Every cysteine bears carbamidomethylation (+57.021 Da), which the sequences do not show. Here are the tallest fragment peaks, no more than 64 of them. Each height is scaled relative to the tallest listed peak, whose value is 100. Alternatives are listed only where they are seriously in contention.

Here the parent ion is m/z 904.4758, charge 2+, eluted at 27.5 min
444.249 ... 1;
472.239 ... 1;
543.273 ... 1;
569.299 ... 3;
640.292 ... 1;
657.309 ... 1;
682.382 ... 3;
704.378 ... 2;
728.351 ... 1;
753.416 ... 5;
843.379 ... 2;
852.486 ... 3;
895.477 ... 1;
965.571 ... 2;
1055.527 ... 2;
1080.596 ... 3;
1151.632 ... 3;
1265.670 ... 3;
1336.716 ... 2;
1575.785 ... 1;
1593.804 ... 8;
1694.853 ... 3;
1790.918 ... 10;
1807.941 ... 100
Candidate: LTGEAANADLVALHDGLK
Chance of being right: 0.99
Could also be: none
Mods: none
Calculated monoisotopic mass: 1806.9476 Da
Precursor mass error: -5.8 ppm
Intensity explained: 94%
Bonds covered: 12 of 17
Precursor neutral mass: 1806.937 Da
Order not shown by the fragments: G3-E4, H14-K18
Fragment annotation:
472.239,b5
543.273,b6
569.299,y5
640.292,b7-NH3
657.309,b7
682.382,y6
704.378,y14 2+
728.351,b8
753.416,y7
843.379,b9
852.486,y8
895.477,parent-H2O 2+
965.571,y9
1055.527,b11
1080.596,y10
1151.632,y11
1265.670,y12
1336.716,y13
1575.785,y16-H2O
1593.804,y16
1694.853,y17
1807.941,parent

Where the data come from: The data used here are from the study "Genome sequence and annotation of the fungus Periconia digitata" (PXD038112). The material is from Periconia digitata. Recorded for this sample: strain: Y3 (CNCM I-4278); material: mycelium. Peptides were produced with trypsin as the protease. The mass spectrometer was timsTOF Pro.